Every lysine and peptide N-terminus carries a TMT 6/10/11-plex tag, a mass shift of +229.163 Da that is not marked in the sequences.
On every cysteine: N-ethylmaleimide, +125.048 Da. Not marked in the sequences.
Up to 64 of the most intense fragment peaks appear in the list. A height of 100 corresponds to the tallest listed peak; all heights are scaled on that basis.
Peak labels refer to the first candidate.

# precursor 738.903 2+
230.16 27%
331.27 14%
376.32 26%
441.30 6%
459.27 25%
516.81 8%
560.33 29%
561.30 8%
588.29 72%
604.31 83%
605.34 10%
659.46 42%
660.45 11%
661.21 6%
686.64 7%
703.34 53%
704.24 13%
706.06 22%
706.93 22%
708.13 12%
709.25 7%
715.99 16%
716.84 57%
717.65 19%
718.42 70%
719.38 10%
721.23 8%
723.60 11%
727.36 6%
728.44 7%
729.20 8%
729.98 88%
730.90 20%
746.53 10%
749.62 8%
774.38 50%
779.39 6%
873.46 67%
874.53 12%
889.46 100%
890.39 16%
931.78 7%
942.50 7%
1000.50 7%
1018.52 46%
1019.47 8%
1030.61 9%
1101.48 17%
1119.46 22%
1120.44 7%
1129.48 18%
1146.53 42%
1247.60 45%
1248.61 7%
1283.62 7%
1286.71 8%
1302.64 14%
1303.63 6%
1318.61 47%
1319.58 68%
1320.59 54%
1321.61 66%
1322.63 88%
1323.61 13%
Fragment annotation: 331.27 [b1], 376.32 [y1], 441.30 [b2-H2O], 459.27 [b2], 560.33 [a3], 588.29 [b3], 604.31 [y2], 605.34 [y2 iso1], 703.34 [y3], 704.24 [y3 iso1], 729.98 [parent-H2O 2+], 774.38 [b4], 873.46 [b5], 874.53 [b5 iso1], 889.46 [y4], 890.39 [y4 iso1], 1000.50 [y5-H2O], 1018.52 [y5], 1019.47 [y5 iso1], 1101.48 [b6], 1129.48 [y6-NH3], 1146.53 [y6]
Candidate: TQEWVCK
Chance of being right: 99%
PTMs: only the fixed ones; Elemental formula: C61[13C]8H107N13[15N]2O18S; Calculated mass: 1475.7848 Da; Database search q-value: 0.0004; From protein: Oxysterol-binding protein-related protein 8 (Osbpl8, B9EJ86); Organism: Mus musculus; Stretches of unproven order: none

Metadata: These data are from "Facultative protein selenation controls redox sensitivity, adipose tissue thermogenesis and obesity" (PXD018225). The sample under study is from Mus musculus. enzyme=trypsin. Recorded with CID fragmentation (instrument: LTQ Orbitrap Velos). Fragment tolerance: 0.5 m/z.